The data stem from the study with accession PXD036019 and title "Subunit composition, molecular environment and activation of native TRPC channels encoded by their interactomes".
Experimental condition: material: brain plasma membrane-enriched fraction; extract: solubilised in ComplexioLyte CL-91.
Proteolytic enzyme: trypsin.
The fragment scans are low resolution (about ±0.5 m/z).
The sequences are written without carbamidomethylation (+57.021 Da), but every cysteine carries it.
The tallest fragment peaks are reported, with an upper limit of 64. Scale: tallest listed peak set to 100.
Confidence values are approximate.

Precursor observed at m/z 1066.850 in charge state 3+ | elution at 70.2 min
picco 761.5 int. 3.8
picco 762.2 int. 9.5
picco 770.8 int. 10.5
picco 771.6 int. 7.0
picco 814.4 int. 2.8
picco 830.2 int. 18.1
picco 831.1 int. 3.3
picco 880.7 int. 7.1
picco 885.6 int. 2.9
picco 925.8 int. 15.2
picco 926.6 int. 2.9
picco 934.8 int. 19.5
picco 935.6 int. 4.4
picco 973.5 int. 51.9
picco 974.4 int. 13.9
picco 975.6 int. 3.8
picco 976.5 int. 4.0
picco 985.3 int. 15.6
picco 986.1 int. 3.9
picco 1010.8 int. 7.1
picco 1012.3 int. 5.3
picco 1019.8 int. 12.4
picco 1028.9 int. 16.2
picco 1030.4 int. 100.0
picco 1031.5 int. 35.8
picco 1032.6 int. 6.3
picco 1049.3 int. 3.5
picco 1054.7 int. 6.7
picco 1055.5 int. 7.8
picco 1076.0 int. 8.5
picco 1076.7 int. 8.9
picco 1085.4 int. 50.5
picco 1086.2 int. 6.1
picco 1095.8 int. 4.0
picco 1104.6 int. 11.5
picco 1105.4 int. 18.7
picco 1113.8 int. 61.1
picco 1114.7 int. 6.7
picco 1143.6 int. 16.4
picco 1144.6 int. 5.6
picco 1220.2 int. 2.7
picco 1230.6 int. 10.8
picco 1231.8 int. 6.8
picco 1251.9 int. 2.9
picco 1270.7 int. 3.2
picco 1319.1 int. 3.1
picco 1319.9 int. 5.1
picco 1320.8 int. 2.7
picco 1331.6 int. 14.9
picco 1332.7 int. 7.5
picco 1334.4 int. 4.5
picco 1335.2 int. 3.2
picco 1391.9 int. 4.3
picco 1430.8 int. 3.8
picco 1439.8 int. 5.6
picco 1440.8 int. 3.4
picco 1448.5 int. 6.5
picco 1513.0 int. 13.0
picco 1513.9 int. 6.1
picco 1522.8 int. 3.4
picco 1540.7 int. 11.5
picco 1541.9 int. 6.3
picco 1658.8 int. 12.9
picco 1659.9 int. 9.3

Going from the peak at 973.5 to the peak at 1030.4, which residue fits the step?
The separation is 56.9, consistent with glycine (G) at residue mass 57.0.

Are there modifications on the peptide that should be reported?
None to report.

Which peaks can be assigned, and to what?
1030.4: y9
1113.8: b21²⁺
973.5: y8
1085.4: b20²⁺
1031.5: y9 isotope
934.8: b17²⁺
830.2: y15²⁺
1143.6: y10
1028.9: b19²⁺
985.3: b18²⁺
1331.6: y12
974.4: y8 isotope
1513.0: b28²⁺ or y28-H2O²⁺
1658.8: y15
1104.6: b21-H2O²⁺
1540.7: b14
1230.6: y11
770.8: b14²⁺
1659.9: y15 isotope
1076.0: b20-H2O²⁺
1332.7: y12 isotope
880.7: y16²⁺
1231.8: y11 isotope
1541.9: b14 isotope
1439.8: b13
1144.6: y10 isotope
1391.9: b26²⁺
1430.8: y13
761.5: y6
1440.8: b13 isotope

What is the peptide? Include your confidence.
RPGDTAVQEDLQETPMVTSLGPDTQDLER (99%)

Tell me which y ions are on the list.
y6, y8, y9, y10, y11, y12, y13, y15 and y16.

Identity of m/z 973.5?
The peak at m/z 973.5 is y8: the last 8 residues (PDTQDLER), charge 1+.